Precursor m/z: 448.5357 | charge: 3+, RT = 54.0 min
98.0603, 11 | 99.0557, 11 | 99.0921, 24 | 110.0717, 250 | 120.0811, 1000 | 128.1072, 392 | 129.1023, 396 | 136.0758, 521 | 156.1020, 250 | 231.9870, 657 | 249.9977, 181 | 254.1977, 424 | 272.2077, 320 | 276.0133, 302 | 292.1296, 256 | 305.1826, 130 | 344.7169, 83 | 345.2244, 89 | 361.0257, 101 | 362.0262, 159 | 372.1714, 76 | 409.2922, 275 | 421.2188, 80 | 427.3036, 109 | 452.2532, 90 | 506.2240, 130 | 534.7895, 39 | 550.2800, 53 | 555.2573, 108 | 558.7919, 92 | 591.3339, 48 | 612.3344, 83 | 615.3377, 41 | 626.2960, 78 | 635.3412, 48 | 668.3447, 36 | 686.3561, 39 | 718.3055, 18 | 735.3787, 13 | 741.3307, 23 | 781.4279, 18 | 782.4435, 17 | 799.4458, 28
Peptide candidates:
* YQVDPDACFSAK 0.99
Modified residues: none
Chemical formula: C59H86N14O20S
Theoretical neutral mass: 1342.5864 Da
Precursor mass error: -0.8 ppm
Matched intensity: 39%
Cleavages seen: 7 of 11
Protein: Non-selective voltage-gated ion channel VDAC1 (Vdac1, Q60932)
Organism: Mus musculus
Measured neutral mass: 1342.585 Da
Matched peaks:
305.1826  y3
452.2532  y4
555.2573  y5
626.2960  y6
741.3307  y7
292.1296  b2
506.2240  b4
718.3055  b6
129.1023  y1-18
120.0811  imm(F)
136.0758  imm(Y)

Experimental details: The sample was obtained from Mus musculus. The sample: material: nuclear extract; extract: GFP-trap immunoprecipitate. Digestion of the proteins employed trypsin. Precursors were fragmented using HCD; instrument: Q Exactive HF-X.